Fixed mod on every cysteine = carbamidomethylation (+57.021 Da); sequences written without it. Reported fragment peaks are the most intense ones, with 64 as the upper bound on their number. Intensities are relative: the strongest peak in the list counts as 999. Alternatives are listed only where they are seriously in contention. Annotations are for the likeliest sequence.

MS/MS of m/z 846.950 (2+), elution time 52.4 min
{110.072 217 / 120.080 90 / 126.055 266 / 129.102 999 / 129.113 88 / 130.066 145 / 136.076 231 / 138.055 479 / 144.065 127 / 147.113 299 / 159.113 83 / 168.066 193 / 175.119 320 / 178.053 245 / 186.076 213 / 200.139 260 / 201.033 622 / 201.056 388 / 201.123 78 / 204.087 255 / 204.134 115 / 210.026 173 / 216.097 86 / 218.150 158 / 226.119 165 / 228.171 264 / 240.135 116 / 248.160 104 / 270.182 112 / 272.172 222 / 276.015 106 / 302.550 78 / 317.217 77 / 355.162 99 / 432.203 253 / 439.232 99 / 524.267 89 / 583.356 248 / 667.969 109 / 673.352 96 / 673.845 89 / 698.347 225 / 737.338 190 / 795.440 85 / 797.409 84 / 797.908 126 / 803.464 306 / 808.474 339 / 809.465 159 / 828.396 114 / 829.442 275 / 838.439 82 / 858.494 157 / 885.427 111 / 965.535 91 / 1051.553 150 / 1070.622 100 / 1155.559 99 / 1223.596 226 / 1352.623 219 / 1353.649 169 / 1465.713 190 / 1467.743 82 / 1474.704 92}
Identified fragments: 129.113: imm(R), 175.119: y_1, 228.171: b_2, 272.172: y_2, 355.162: int EPQ, 583.356: y_5, 797.409: y_14^2+, 797.908: y_14^2+ iso1, 808.474: y_7, 838.439: p-NH3^2+, 885.427: b_8, 1051.553: y_9, 1223.596: y_11, 1352.623: y_12, 1465.713: y_13
Top candidate: VKIEGDNEPQPTIPR (very high, 99%)
Matched intensity: 23%
Bonds covered: 9 of 14
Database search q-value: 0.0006
From protein: K Homology domain-containing protein (GEV33_012858, A0A8J6L354)
Protein positions: 422-436
Protein's organism: Tenebrio molitor
Measured neutral mass: 1691.885 Da
Stretches of unproven order: G5-D6, N7-E8, P9-Q10, P11-I13

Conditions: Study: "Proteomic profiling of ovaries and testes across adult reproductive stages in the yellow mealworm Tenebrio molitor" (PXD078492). Species of origin: Tenebrio molitor. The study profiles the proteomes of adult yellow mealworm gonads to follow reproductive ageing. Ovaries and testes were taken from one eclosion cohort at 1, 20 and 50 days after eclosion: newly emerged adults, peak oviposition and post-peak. Experimental condition: material: ovary; time: 1 days post-eclosion. enzyme=trypsin. For these measurements the instrument was Q Exactive HF and fragmentation was done by HCD.